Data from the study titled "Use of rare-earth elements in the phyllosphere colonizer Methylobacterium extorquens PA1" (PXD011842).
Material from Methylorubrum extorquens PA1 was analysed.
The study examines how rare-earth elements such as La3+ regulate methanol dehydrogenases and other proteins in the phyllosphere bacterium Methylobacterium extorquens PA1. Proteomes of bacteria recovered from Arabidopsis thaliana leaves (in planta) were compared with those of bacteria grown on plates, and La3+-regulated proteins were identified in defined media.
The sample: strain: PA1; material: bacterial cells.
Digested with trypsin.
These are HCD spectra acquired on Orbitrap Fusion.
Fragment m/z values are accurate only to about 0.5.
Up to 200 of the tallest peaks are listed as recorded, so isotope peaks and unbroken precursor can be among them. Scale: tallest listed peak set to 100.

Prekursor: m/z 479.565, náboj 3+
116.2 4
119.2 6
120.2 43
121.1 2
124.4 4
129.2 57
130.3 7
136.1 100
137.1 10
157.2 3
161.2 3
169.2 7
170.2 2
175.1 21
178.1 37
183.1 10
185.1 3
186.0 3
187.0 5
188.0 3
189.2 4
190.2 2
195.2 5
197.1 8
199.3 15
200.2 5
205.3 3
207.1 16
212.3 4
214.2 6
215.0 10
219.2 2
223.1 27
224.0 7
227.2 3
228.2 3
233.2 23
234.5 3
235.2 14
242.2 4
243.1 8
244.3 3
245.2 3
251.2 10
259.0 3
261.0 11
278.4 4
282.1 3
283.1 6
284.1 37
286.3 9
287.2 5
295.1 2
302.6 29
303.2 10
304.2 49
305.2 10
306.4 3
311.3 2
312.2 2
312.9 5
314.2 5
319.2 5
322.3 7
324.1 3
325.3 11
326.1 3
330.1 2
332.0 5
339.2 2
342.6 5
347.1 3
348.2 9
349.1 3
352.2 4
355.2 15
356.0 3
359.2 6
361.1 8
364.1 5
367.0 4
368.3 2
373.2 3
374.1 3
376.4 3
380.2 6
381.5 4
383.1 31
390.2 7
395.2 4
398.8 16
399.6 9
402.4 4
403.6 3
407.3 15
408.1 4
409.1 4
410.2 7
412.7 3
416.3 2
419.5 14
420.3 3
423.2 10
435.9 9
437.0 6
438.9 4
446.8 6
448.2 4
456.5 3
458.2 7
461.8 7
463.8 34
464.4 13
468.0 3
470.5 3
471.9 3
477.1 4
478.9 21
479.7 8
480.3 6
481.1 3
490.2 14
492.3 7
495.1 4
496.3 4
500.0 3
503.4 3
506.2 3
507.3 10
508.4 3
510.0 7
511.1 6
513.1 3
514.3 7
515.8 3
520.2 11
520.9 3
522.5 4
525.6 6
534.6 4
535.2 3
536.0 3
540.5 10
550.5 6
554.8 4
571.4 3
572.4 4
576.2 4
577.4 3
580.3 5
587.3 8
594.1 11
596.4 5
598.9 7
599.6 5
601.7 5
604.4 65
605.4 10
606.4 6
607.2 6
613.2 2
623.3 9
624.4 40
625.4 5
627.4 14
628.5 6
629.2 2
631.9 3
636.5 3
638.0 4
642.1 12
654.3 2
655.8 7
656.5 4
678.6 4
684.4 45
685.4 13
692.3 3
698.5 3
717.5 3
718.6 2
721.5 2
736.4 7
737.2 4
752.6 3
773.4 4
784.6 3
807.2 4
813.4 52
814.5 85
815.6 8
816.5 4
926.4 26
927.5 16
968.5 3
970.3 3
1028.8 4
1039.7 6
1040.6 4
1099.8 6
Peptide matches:
  YSFLIEGHADER (prob. 0.99)
Calculated monoisotopic mass: 1435.6732 Da | Explained intensity: 31% | Backbone bonds with an ion: 9 of 11 | Measured neutral mass: 1435.673 Da
Assignments:
- 136.1: Y immonium
- 813.4: y7
- 304.2: y2
- 684.4: y6
- 120.2: F immonium
- 624.4: b5
- 463.8: y8^2
- 223.1: a2 or y6-H2O^3
- 926.4: y8
- 233.2: b2-H2O
- 175.1: y1
- 927.5: y8+i
- 407.3: y7^2
- 490.2: y4
- 627.4: y5
- 685.4: y6+i
- 594.1: y10^2
- 520.2: y9^2
- 251.2: b2
- 628.5: y5+i
- 625.4: b5+i